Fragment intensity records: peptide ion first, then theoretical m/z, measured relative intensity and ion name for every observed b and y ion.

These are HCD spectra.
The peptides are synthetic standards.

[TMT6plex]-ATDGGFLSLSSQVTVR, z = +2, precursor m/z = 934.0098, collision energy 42
{175.119, 95}(y(1)) {274.187, 20}(y(2)) {301.207, 74}(b(1)) {375.235, 12}(y(3))
{402.255, 21}(b(2)) {474.303, 10}(y(4)) {517.282, 100}(b(3)) {574.303, 15}(b(4))
{602.362, 10}(y(5)) {631.325, 47}(b(5)) {689.394, 8}(y(6)) {776.426, 14}(y(7))
{778.393, 78}(b(6)) {889.510, 10}(y(8)) {891.477, 33}(b(7)) {976.542, 11}(y(9))
{978.509, 31}(b(8)) {1089.626, 9}(y(10)) {1350.738, 48}(y(13))

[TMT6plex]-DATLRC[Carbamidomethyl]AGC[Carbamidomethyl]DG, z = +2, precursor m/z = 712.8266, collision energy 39
{191.066, 4}(y(2)) {345.197, 100}(b(1)) {351.097, 12}(y(3)) {393.737, 25}(b(5)++)
{408.118, 5}(y(4)) {416.234, 19}(b(2)) {473.753, 6}(b(6)++) {517.282, 43}(b(3))
{617.797, 5}(b(9)++) {630.366, 25}(b(4)) {639.186, 8}(y(6)) {675.311, 50}(b(10)++)
{795.287, 7}(y(7)) {908.371, 8}(y(8)) {1009.419, 9}(y(9)) {1080.456, 66}(y(10))

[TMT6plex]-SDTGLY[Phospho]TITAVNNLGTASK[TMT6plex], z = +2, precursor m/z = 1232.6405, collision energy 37
{317.202, 22}(b(1)) {376.276, 56}(y(1)) {432.229, 100}(b(2)) {463.308, 52}(y(2))
{533.277, 31}(b(3)) {534.345, 40}(y(3)) {590.298, 35}(b(4)) {635.393, 23}(y(4))
{692.414, 76}(y(5)) {703.382, 45}(b(5)) {805.498, 21}(y(6)) {919.541, 16}(y(7))
{946.412, 27}(b(6)) {1033.584, 53}(y(8)) {1047.460, 19}(b(7)) {1132.652, 27}(y(9))
{1160.544, 14}(b(8)) {1203.689, 20}(y(10)) {1261.591, 12}(b(9)) {1304.737, 34}(y(11))
{1332.629, 10}(b(10)) {1417.821, 12}(y(12))

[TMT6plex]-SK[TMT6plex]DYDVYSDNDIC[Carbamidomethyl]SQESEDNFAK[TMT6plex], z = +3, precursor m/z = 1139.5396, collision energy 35
{317.202, 2}(b(1)) {337.734, 2}(b(2)++) {376.276, 39}(y(1)) {395.247, 33}(b(3)++)
{447.313, 30}(y(2)) {476.779, 3}(b(4)++) {534.292, 72}(b(5)++) {583.827, 19}(b(6)++)
{594.381, 18}(y(3)) {665.358, 17}(b(7)++) {708.424, 36}(y(4)) {708.874, 8}(b(8)++)
{766.388, 32}(b(9)++) {789.487, 18}(b(3)) {823.451, 26}(y(5)) {880.923, 100}(b(11)++)
{937.465, 12}(b(12)++) {952.494, 14}(y(6)) {1017.480, 7}(b(13)++) {1039.526, 34}(y(7))
{1060.996, 4}(b(14)++) {1067.577, 39}(b(5)) {1125.025, 2}(b(15)++) {1166.646, 15}(b(6))
{1168.568, 19}(y(8)) {1189.547, 3}(b(16)++) {1296.627, 6}(y(9)) {1329.709, 11}(b(7))
{1355.097, 1}(b(19)++) {1383.659, 16}(y(10)) {1416.741, 2}(b(8)) {1531.768, 7}(b(9))
{1543.690, 14}(y(11)) {1645.811, 3}(b(10)) {1656.774, 3}(y(12)) {1760.838, 10}(b(11))
{1873.922, 2}(b(12))

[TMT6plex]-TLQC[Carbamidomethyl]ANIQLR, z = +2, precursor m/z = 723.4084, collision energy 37
{175.119, 94}(y(1)) {288.203, 13}(y(2)) {331.218, 66}(b(1)) {444.302, 35}(b(2))
{529.346, 10}(y(4)) {572.361, 53}(b(3)) {643.389, 11}(y(5)) {732.391, 31}(b(4))
{803.428, 37}(b(5)) {874.456, 43}(y(7)) {917.471, 100}(b(6)) {1002.515, 51}(y(8))
{1030.555, 32}(b(7)) {1115.599, 56}(y(9)) {1158.614, 22}(b(8))